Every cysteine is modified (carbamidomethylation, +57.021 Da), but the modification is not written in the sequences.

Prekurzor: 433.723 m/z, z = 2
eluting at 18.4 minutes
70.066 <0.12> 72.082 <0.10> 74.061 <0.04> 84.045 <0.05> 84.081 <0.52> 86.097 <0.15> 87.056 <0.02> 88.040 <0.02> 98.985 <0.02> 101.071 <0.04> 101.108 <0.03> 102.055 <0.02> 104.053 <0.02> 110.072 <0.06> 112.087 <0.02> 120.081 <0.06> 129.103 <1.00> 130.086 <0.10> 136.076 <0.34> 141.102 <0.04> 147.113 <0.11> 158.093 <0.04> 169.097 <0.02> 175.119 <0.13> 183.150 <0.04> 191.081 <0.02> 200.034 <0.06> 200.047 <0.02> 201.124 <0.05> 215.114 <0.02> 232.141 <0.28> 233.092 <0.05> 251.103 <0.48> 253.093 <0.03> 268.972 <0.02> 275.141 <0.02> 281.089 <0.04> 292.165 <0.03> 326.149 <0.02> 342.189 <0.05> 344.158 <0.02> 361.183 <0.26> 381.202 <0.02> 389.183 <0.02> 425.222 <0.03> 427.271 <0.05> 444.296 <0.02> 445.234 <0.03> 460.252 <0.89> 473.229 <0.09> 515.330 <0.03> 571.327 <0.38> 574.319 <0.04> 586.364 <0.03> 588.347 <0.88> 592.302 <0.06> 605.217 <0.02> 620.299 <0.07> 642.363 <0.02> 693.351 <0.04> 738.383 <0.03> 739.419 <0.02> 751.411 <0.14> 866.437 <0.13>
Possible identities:
1. DYKVEGR, 99%
Molecular formula: C37H59N11O13; Matched intensity: 63%; Cleavages seen: 6 of 6; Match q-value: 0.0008; Order taken from the database: none
Identified fragments: 460.25 (y4) | 588.35 (y5) | 84.08 (immonium K-NH3) | 251.10 (a2) | 571.33 (y5-NH3) | 136.08 (immonium Y) | 232.14 (y2) | 361.18 (y3) | 751.41 (y6) | 175.12 (y1) | 866.44 (p) | 72.08 (immonium V) | 84.05 (immonium E-H2O) | 158.09 (y1-NH3) | 292.17 (int YK) | 101.11 (immonium K) | 112.09 (immonium R-NH3) | 215.11 (y2-NH3) | 88.04 (a1) | 344.16 (y3-NH3) | 389.18 (b3-H2O) | 102.06 (immonium E)

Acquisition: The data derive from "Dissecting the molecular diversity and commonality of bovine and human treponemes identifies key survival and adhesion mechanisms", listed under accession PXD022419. Digestion enzyme: trypsin. The instrument used was Q Exactive.